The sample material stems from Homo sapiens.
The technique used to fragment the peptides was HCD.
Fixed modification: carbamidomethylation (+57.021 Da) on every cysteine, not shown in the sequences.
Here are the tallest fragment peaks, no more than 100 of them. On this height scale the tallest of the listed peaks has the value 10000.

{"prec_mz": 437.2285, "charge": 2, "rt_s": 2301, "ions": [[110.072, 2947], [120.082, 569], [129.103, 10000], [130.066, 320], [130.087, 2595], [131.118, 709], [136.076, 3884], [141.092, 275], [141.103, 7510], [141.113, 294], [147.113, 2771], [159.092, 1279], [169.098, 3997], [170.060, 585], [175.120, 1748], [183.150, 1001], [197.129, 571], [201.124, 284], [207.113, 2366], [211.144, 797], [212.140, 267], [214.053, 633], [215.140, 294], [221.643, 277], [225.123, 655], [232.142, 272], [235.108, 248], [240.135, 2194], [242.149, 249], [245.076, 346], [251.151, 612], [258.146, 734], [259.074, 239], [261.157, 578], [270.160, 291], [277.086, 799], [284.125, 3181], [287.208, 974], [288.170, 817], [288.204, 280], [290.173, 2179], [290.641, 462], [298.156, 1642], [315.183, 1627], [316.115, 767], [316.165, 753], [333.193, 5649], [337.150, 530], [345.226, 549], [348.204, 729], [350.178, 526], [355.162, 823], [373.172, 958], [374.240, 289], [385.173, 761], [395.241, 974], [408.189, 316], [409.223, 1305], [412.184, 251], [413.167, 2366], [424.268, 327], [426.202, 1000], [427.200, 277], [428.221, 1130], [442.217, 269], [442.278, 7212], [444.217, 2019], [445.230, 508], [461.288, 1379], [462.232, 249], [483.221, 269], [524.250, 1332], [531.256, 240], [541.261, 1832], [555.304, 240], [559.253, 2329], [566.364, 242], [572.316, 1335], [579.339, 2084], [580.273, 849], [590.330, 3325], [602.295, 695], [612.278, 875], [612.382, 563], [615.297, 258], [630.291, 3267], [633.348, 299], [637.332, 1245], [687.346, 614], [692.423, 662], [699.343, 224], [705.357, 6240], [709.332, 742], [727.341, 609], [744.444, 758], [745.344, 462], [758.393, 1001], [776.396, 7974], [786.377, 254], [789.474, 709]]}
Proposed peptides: {"PADEKWK": "near certain"}
Modifications: none
Elemental formula: C40H60N10O12
Monoisotopic mass: 872.4392 Da
Explained intensity: 55%
Source protein: Alsin (ALS2, Q96Q42)
Residues: 1288-1294
Protein's organism: Homo sapiens
Residues the ladder does not order: none
Interpreted peaks: 129.103 = y1-H2O; 130.087 = y1-NH3; 141.103 = a2; 147.113 = y1; 159.092 = immonium W; 169.098 = b2; 240.135 = internal EK-H2O; 245.076 = internal DE; 258.146 = internal EK; 284.125 = b3; 315.183 = y2-H2O; 316.115 = internal ADE; 316.165 = y2-NH3; 333.193 = y2; 355.162 = internal DEK-H2O; 373.172 = internal DEK; 385.173 = a4; 413.167 = b4; 428.221 = parent-H2O(2+); 461.288 = y3; 541.261 = b5; 559.253 = internal DEKW; 572.316 = y4-H2O; 590.330 = y4; 687.346 = y5-H2O; 699.343 = a6; 705.357 = y5; 709.332 = b6-H2O; 727.341 = b6; 776.396 = y6